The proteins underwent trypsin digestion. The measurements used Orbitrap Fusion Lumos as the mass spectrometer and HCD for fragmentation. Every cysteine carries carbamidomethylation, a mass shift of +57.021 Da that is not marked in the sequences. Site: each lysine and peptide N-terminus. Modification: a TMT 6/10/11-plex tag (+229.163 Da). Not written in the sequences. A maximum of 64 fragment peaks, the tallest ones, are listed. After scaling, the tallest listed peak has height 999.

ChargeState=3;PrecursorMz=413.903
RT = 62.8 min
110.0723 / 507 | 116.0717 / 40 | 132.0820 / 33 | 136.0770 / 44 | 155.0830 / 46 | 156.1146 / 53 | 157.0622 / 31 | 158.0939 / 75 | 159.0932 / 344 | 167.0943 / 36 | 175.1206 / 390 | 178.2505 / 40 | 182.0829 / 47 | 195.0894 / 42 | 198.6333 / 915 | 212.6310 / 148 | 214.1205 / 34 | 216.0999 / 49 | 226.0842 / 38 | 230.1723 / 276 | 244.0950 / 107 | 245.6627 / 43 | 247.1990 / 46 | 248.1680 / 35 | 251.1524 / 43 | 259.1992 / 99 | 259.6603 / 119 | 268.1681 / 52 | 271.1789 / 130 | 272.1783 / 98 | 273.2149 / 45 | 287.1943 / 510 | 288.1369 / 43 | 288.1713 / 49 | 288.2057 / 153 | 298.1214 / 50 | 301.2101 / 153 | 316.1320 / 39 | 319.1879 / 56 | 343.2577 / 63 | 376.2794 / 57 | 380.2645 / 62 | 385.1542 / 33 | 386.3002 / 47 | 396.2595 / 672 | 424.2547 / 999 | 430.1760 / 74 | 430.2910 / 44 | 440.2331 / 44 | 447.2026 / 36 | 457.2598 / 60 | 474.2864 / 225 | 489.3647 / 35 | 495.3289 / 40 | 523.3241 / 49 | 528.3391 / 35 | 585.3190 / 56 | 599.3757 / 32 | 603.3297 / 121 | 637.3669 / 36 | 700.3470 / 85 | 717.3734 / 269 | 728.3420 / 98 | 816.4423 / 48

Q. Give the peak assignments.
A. {"175.1206": "y1 +R", "288.2057": "y2 +I", "474.2864": "y3 +W", "603.3297": "y4 +E", "717.3734": "y5 +N", "816.4423": "y6 +V", "287.1943": "b1 +G", "424.2547": "b2 +H", "212.6310": "b2(2+)", "523.3241": "b3 +V", "637.3669": "b4 +N", "319.1879": "b4(2+)", "158.0939": "y1-17", "271.1789": "y2-17", "457.2598": "y3-17", "585.3190": "y4-18", "700.3470": "y5-17", "259.1992": "a1", "396.2595": "a2", "495.3289": "a3", "214.1205": "int VN", "216.0999": "int NE-28", "226.0842": "int NE-18", "244.0950": "int NE", "288.1369": "int EW-28", "298.1214": "int EW-18", "316.1320": "int EW", "430.1760": "int NEW", "110.0723": "imm(H)", "159.0932": "imm(W)", "230.1723": "cleaved tag"}

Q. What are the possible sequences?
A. GHVNEWIR, probability 99%